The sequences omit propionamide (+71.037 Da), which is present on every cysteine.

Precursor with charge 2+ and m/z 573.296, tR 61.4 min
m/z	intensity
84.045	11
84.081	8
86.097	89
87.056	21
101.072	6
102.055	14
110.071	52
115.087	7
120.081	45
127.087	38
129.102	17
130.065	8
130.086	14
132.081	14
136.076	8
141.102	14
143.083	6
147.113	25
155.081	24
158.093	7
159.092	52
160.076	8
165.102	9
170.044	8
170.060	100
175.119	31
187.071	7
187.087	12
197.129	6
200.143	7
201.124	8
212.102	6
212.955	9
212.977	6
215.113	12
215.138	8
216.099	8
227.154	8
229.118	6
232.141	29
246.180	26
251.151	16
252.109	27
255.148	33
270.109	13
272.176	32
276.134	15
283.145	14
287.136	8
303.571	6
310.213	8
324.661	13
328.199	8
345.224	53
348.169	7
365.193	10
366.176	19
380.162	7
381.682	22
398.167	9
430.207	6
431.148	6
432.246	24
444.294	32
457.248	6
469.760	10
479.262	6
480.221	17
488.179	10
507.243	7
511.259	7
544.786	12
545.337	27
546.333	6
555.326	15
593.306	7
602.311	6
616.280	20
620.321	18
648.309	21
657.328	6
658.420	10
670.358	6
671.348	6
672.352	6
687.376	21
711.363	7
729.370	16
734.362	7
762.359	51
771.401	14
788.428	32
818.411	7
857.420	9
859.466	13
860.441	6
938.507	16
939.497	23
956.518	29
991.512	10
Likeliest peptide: GPDW[Dioxidation]ILGEVK
Est. probability: 0.90
Modifications: dioxidation on W4; Chemical formula: C52H80N12O17; Theoretical neutral mass: 1144.5764 Da; Bonds covered: 8 of 9; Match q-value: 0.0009; Order taken from the database: G7-E8
Fragment ions: E-18 immonium 84.045 | K-17 immonium 84.081 | L/I immonium 86.097 | E immonium 102.055 | a2 127.087 | y1-18 129.102 | y1-17 130.086 | y1 147.113 | b2 155.081 | W immonium 159.092 | y2 246.180 | b3 270.109 | y4 432.246 | b4 488.179 | y9^2 544.786 | y5 545.337 | internal-PDW[Dioxidation]IL 657.328 | y6 658.420 | y7-17 859.466 | y8 991.512

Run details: Organism: Bos taurus. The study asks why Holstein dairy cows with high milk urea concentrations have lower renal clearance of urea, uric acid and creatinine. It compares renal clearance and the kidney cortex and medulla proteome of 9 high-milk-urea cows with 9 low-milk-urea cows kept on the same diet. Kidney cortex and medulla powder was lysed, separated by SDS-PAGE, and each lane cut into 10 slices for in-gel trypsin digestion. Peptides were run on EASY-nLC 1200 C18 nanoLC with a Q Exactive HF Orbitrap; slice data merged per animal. Sample conditions: strain: German Holstein; material: kidney cortex and medulla; medium: total mixed ration, 15% crude protein. Proteins were cut into peptides with trypsin. Acquisition was done on Q Exactive HF.